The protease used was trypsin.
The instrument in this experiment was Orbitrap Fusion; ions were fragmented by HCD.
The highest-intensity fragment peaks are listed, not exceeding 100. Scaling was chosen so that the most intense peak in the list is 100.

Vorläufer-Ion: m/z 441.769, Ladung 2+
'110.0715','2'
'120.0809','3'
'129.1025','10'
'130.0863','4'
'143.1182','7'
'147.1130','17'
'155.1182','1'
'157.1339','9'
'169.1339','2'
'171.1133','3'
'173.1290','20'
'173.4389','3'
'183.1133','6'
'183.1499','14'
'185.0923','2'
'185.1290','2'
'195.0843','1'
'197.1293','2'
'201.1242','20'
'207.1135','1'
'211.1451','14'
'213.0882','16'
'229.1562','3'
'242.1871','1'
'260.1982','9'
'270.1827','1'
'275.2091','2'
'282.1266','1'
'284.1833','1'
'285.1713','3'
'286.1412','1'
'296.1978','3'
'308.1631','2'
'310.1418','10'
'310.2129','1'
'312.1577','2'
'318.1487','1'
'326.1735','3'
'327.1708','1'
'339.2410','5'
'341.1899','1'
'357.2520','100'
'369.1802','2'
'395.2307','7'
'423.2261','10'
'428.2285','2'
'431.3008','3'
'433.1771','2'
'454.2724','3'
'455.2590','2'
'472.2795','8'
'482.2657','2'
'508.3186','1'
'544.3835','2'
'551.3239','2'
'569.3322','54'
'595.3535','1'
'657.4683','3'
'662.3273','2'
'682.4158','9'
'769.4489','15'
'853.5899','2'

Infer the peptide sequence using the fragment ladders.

In neutral form, the 2+ precursor at m/z 441.769 has a mass of 881.523 Da.

y series (read from the C-terminus; start 19.018, water plus a proton):
y1 147.1130: +128.0952 = K
y2 260.1982: +113.0852 = L/I
y3 357.2520: +97.0538 = P
y4 472.2795: +115.0275 = D
y5 569.3322: +97.0527 = P
y6 682.4158: +113.0836 = L/I
y7 769.4489: +87.0331 = S
Last y ion to whole peptide (MH+): 113.08 = L/I

The matched sequence, ISIPDPLK, has a theoretical mass of 881.522 Da. The masses do not tell L from I, so that choice is not read from the ladders.

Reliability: near certain
Peak assignments:
  147.1130 y1+
  260.1982 y2+
  357.2520 y3+
  472.2795 y4+
  569.3322 y5+
  285.1713 y5++
  682.4158 y6+
  769.4489 y7+
  201.1242 b2+
  129.1025 y1-H2O+
  130.0863 y1-NH3+
  242.1871 y2-H2O+
  339.2410 y3-H2O+
  454.2724 y4-H2O+
  551.3239 y5-H2O+
  183.1133 b2-H2O+
  296.1978 b3-H2O+
  173.1290 a2+
  183.1499 int. IP-CO
  185.0923 int. PD-CO
  211.1451 int. IP
  213.0882 int. PD
  310.1418 int. PDP
  326.1735 int. IPD
  423.2261 int. IPDP